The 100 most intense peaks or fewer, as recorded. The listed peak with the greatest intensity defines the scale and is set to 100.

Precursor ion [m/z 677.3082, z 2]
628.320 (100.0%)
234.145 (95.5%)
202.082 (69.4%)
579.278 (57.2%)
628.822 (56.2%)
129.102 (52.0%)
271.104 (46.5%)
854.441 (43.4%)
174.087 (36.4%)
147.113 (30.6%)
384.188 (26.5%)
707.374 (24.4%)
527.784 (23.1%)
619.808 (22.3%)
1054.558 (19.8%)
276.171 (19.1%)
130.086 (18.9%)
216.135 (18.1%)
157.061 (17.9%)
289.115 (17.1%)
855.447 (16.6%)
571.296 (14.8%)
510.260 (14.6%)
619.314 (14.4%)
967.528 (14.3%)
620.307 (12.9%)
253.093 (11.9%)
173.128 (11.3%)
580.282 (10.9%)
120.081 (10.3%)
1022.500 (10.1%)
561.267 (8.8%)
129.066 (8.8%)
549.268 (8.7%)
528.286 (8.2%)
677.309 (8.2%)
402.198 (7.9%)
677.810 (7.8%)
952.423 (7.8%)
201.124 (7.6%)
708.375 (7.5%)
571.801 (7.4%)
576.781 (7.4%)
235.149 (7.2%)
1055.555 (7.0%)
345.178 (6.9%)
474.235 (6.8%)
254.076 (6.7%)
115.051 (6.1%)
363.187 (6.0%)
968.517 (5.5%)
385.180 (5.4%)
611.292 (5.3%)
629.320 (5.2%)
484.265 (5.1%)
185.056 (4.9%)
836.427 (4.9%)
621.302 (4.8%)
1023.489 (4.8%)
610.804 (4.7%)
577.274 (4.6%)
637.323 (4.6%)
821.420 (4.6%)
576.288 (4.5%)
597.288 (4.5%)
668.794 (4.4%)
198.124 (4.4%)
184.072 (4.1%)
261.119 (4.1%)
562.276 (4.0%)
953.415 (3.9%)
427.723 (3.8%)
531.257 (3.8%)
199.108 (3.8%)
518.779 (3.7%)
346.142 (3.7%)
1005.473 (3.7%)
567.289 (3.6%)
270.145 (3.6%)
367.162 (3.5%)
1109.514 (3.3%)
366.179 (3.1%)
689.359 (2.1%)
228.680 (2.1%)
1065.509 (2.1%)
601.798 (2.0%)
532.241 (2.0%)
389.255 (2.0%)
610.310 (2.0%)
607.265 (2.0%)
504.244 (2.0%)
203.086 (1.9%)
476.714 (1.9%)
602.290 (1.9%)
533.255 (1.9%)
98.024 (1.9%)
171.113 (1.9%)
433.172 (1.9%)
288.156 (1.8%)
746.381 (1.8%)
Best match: NSSLFKS[Phospho]FESK
Match confidence: near certain
Runners-up: none in contention
Modifications: phosphorylation on S7
Bonds covered: 8 of 10
Taxon: Caenorhabditis elegans
Measured neutral mass: 1352.602 Da
Ion assignments:
147.11 → y1
234.15 → y2
363.19 → y3
510.26 → y4
952.42 → y7
476.71 → y7(2+)
1065.51 → y8
533.26 → y8(2+)
202.08 → b2
289.12 → b3
402.20 → b4
549.27 → b5
129.10 → y1-H2O
130.09 → y1-NH3
216.14 → y2-H2O
345.18 → y3-H2O
579.28 → y5-H3PO4
707.37 → y6-H3PO4
854.44 → y7-H3PO4
427.72 → y7-H3PO4(2+)
967.53 → y8-H3PO4
484.27 → y8-H3PO4(2+)
1054.56 → y9-H3PO4
527.78 → y9-H3PO4(2+)
571.30 → y10-H3PO4(2+)
184.07 → b2-H2O
185.06 → b2-NH3
271.10 → b3-H2O
384.19 → b4-H2O
531.26 → b5-H2O
532.24 → b5-NH3
746.38 → b7-H3PO4
1022.50 → b9-H3PO4
174.09 → a2
261.12 → a3
628.32 → p-H3PO4(2+)
668.79 → p-NH3(2+)
677.31 → p(2+)
173.13 → internal SL-CO
201.12 → internal SL
270.15 → internal SSL-H2O
276.17 → internal FK
288.16 → internal SSL
389.26 → internal LFK
120.08 → immonium F
203.09 → b2 isotope
235.15 → y2 isotope
528.29 → y9-H3PO4(2+) isotope
571.80 → y10-H3PO4(2+) isotope
580.28 → y5-H3PO4 isotope
628.82 → p-H3PO4(2+) isotope
629.32 → p-H3PO4(2+) 2nd isotope
677.81 → p(2+) isotope
708.38 → y6-H3PO4 isotope
855.45 → y7-H3PO4 isotope
1055.56 → y9-H3PO4 isotope

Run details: The specimen is from Caenorhabditis elegans. Sample details: material: whole animals, neuronal proteins labelled by TurboID; genotype: pan-neuronal pkc-1(A160E) gain of function; pan-neuronal TurboID; time: young adult; extract: streptavidin-enriched proteins, phosphopeptides. Digestion enzyme: trypsin. Fragmentation: HCD; instrument: Q Exactive HF.